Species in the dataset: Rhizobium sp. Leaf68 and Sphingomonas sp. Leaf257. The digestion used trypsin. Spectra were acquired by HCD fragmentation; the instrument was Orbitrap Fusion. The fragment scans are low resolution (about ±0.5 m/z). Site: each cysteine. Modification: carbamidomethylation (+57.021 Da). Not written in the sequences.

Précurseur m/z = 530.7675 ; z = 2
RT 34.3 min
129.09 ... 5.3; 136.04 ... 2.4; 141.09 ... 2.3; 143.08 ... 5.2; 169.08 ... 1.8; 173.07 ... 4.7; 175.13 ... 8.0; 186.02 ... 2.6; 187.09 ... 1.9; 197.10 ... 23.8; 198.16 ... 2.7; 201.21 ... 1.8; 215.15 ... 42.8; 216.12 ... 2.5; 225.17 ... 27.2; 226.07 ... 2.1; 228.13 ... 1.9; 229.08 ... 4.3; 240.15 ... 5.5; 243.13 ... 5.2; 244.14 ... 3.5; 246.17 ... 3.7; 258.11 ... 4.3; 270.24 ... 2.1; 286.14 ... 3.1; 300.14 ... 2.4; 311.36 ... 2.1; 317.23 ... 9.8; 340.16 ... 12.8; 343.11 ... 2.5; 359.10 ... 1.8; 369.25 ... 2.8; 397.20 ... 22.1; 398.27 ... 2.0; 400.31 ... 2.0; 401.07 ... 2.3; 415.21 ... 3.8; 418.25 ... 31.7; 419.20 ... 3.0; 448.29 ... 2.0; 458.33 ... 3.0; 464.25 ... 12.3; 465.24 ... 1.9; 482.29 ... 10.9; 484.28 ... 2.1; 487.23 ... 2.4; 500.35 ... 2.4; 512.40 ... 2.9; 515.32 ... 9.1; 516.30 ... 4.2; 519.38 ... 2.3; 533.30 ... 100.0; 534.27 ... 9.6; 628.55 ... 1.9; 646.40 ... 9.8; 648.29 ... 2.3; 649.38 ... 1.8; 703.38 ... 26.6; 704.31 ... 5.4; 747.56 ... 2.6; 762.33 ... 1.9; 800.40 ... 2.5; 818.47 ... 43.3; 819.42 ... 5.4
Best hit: ELDGIDTAAR
Reliability: 99%
Monoisotopic mass: 1059.5197 Da | Mass error: +0.7 ppm | Matched intensity: 72% | Backbone bonds with an ion: 8 of 9 | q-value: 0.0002 | Protein match: DNA ligase (ATP) (ligD, A0ABU5LUX2) | Measured neutral mass: 1059.520 Da | Order taken from the database: E1-L2
What each peak is:
mz,ion
175.13,y1
246.17,y2
317.23,y3
418.25,y4
533.30,y5
646.40,y6
703.38,y7
818.47,y8
243.13,b2
415.21,b4
228.13,y2-H2O
300.14,y3-NH3
400.31,y4-H2O
515.32,y5-H2O
800.40,y8-H2O
225.17,b2-H2O
340.16,b3-H2O
397.20,b4-H2O
215.15,a2
398.27,b4-H2O iso1
419.20,y4 iso1
534.27,y5 iso1
704.31,y7 iso1
819.42,y8 iso1